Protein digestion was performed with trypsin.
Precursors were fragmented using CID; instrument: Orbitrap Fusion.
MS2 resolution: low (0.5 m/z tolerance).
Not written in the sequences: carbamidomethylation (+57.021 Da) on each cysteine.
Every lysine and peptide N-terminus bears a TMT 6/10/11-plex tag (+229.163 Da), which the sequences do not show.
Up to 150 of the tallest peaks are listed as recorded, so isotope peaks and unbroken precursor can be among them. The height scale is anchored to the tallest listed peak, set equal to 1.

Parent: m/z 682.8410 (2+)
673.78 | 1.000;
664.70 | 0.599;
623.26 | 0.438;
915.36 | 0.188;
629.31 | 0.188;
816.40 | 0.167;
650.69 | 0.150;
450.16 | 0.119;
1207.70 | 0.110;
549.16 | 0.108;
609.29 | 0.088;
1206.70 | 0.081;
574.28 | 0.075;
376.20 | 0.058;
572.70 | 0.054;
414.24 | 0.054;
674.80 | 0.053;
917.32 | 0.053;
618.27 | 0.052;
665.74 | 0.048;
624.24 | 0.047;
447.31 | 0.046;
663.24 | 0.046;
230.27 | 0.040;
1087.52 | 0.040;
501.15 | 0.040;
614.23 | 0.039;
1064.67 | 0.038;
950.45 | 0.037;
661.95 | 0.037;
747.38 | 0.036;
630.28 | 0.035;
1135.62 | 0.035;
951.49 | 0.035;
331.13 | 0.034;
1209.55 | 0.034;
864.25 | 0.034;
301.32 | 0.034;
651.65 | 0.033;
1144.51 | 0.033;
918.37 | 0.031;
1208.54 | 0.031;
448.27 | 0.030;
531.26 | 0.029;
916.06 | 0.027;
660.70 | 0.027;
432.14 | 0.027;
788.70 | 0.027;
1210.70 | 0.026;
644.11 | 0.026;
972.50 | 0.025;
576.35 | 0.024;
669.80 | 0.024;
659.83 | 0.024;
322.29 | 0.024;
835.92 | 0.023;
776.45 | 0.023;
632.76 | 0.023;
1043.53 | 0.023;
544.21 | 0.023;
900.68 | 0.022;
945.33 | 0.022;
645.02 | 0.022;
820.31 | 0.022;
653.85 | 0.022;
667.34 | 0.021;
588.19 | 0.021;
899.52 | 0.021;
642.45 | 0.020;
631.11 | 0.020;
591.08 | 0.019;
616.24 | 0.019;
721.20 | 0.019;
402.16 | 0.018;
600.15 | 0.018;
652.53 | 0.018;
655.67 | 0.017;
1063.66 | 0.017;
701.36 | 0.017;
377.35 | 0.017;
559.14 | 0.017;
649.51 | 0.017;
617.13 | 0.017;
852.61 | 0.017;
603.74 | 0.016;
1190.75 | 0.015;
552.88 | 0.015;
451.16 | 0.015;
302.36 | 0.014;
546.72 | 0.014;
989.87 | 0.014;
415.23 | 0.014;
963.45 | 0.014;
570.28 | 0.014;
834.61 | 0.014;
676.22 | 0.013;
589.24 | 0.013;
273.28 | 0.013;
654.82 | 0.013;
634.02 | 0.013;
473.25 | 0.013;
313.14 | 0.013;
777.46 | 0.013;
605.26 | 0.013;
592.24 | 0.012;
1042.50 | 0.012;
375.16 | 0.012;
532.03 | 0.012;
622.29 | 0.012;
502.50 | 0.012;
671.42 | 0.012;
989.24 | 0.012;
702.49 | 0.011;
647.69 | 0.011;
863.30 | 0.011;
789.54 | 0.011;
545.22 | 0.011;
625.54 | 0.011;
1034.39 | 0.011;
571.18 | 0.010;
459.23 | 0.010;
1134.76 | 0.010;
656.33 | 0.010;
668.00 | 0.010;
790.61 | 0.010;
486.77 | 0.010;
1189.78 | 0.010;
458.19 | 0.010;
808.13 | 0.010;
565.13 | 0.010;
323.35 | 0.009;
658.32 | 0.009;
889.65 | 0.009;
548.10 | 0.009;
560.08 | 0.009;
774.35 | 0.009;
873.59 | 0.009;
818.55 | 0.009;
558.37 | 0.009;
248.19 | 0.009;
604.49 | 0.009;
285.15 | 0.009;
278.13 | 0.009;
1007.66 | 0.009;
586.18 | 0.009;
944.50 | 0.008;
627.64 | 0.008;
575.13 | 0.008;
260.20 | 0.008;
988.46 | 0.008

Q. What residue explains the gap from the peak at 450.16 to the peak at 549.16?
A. Difference 99.00, in line with valine (V) (residue mass 99.07).

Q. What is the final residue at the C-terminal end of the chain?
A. Threonine, T.

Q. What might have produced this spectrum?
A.
#1 TQDIEVGDGTT (99%)

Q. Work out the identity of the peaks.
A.
- parent-H2O(2+), 673.78
- b6, 915.36
- b5, 816.40
- y5, 450.16
- y6, 549.16
- b3, 574.28
- b8, 1087.52
- b1, 331.13
- b9, 1144.51
- y6-H2O, 531.26
- y5-H2O, 432.14
- b7, 972.50
- y5+i, 451.16
- b3+i, 575.13

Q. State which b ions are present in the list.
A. b1, b3, b5, b6, b7, b8 and b9.

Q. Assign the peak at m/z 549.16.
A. The annotation at m/z 549.16 is y6, which stands for the last 6 residues (VGDGTT), charge 1+.